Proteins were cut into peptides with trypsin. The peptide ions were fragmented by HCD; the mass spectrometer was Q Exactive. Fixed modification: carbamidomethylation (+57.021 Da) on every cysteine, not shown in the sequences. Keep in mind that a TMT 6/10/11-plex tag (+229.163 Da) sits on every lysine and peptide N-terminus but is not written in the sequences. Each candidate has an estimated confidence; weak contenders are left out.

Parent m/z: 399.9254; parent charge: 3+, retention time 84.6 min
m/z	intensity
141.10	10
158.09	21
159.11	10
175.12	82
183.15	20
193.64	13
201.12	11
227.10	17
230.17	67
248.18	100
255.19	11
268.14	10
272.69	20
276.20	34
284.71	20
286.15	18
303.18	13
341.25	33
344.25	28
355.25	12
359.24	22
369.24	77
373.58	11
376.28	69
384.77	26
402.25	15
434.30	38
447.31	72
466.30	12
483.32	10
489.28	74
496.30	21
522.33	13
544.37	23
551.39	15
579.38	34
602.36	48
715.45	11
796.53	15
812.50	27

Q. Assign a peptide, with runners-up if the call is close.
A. RPILSVQR, probability 99%

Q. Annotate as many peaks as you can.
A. 158.09 y1-NH3, 175.12 y1, 193.64 b1^2, 230.17 cleaved tag, 286.15 y2-NH3, 303.18 y2, 355.25 b4^2, 402.25 y3, 466.30 b2-NH3, 483.32 b2, 489.28 y4, 579.38 b3-NH3, 602.36 y5, 715.45 y6, 796.53 b5, 812.50 y7